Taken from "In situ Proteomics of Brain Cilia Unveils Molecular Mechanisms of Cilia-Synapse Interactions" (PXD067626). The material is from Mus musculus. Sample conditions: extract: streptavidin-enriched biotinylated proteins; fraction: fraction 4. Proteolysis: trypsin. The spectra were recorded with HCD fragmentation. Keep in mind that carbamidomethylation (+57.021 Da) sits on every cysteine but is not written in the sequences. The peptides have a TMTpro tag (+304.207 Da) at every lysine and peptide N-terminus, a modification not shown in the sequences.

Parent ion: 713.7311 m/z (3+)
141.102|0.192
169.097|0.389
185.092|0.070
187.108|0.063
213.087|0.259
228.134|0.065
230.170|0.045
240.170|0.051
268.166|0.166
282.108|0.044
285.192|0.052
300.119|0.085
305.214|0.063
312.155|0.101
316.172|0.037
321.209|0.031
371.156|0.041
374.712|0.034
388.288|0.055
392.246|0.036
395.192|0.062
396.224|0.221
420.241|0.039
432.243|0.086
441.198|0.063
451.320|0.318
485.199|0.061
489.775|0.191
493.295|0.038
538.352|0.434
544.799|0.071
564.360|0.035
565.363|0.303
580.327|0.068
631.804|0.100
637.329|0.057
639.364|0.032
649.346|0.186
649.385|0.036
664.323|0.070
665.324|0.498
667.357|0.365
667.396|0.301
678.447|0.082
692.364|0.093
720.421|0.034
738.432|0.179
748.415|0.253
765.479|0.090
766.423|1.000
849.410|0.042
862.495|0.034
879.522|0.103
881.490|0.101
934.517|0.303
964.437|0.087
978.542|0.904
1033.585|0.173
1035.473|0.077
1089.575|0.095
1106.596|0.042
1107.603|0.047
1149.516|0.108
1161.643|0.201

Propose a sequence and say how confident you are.
STSSVPAVQPDVESK
Probability: 0.99

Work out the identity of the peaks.
451.320 = y1, 538.352 = y2, 667.396 = y3, 881.490 = y5, 978.542 = y6, 489.775 = y6(2+), 1106.596 = y7, 392.246 = b1, 493.295 = b2, 580.327 = b3, 667.357 = b4, 766.423 = b5, 934.517 = b7, 1033.585 = b8, 1161.643 = b9, 649.385 = y3-H2O, 432.243 = y5-H2O(2+), 1089.575 = y7-NH3, 544.799 = y7-H2O(2+), 649.346 = b4-H2O, 748.415 = b5-H2O, 639.364 = a4, 738.432 = a5, 141.102 = PA-CO internal, 169.097 = PA internal, 185.092 = PD-CO internal, 187.108 = SV internal, 213.087 = PD internal, 228.134 = VQ internal, 268.166 = VPA internal, 312.155 = PDV internal, 396.224 = PAVQ internal, 441.198 = PDVE internal, 305.214 = whole tag, 1107.603 = y7 13C

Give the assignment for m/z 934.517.
The identity of the m/z 934.517 peak is b7: the first 7 residues (STSSVPA), charge 1+.

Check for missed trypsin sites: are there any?
None.